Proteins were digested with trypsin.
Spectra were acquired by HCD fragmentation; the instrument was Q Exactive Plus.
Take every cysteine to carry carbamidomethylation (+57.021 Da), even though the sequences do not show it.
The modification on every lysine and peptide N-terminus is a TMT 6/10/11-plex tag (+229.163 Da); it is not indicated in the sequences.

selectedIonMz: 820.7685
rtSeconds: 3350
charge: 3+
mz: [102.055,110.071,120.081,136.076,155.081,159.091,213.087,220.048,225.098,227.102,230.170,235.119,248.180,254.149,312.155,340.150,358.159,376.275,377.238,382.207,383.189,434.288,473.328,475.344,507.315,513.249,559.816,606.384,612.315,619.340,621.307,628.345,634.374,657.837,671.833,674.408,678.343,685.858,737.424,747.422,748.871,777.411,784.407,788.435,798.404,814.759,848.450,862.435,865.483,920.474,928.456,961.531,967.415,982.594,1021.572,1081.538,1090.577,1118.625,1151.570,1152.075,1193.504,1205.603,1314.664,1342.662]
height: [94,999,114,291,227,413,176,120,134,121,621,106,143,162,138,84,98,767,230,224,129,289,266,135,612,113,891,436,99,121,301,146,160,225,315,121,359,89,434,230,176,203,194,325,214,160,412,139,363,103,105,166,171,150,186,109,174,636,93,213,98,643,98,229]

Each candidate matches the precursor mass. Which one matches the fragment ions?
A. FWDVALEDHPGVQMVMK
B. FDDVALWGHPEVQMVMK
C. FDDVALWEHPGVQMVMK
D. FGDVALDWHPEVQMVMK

Result: A, FWDVALEDHPGVQMVMK. b and y ions matched: 22 for A, 10 for B, 17 for C and 9 for D.

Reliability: 99%
Fragment ions:
y1	376.275
y2	507.315
y3	606.384
y4	737.424
y5	865.483
y7	1021.572
y8	1118.625
y8²⁺	559.816
y9²⁺	628.345
y10²⁺	685.858
b1	377.238
b3	678.343
b4	777.411
b5	848.450
b6	961.531
b7	1090.577
b8	1205.603
b9	1342.662
b9²⁺	671.833
b11²⁺	748.871
b12²⁺	798.404
b13²⁺	862.435
a9	1314.664
precursor-H2O³⁺	814.759
int PG	155.081
int HP	235.119
int PGV	254.149
int LED-H2O	340.150
int LED	358.159
int PGVQ	382.207
int PGVQM	513.249
int PGVQMV	612.315
immonium E	102.055
immonium H	110.071
immonium F	120.081
immonium W	159.091
whole tag	230.170